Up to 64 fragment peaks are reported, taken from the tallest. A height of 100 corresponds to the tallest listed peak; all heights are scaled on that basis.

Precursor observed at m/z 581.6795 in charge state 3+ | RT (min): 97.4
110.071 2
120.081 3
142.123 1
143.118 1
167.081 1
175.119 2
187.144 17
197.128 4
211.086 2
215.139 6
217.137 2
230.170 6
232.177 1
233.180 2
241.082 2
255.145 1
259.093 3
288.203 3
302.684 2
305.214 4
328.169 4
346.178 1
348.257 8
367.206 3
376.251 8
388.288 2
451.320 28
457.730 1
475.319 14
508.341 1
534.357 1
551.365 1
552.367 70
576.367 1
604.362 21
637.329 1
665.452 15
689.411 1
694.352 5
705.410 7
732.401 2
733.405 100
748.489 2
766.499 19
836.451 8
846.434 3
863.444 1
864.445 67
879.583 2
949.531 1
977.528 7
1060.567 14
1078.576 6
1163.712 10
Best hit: (tmtpro)-AVEEMITITK(tmtpro) [almost certain]
Chemical formula: C65[13C]14H137N13[15N]4O23S
Precursor error: +1.2 ppm
Intensity explained: 88%
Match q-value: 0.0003
Protein: Neurofilament medium polypeptide (Nefm, P12839)
Position in protein: 673-682
Taxon: Rattus norvegicus
Neutral mass: 1742.017 Da
Order not fixed by the main ion series: none
Ion assignments: 187.144 IT-CO internal, 197.128 IT-H2O internal, 215.139 IT internal, 241.082 EE-H2O internal, 259.093 EE internal, 305.214 intact tag, 328.169 MIT-H2O internal, 346.178 MIT internal, 348.257 a1, 376.251 b1, 451.320 y1, 475.319 b2, 534.357 y2-H2O, 552.367 y2, 576.367 a3, 604.362 b3, 665.452 y3, 705.410 a4, 733.405 b4, 748.489 y4-H2O, 766.499 y4, 836.451 a5, 846.434 b5-H2O, 864.445 b5, 879.583 y5, 949.531 a6, 977.528 b6, 1060.567 b7-H2O, 1078.576 b7

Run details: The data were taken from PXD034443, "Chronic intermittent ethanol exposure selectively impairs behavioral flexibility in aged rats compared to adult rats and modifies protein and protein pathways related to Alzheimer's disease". Sample organism: Rattus norvegicus. Experimental condition: material: hippocampus; time: aged (70 weeks old at start); extract: phosphopeptide enrichment; tmt mix: ethanol gavage and water gavage rats; fraction: 5. enzyme=trypsin. Spectra from Q Exactive HF.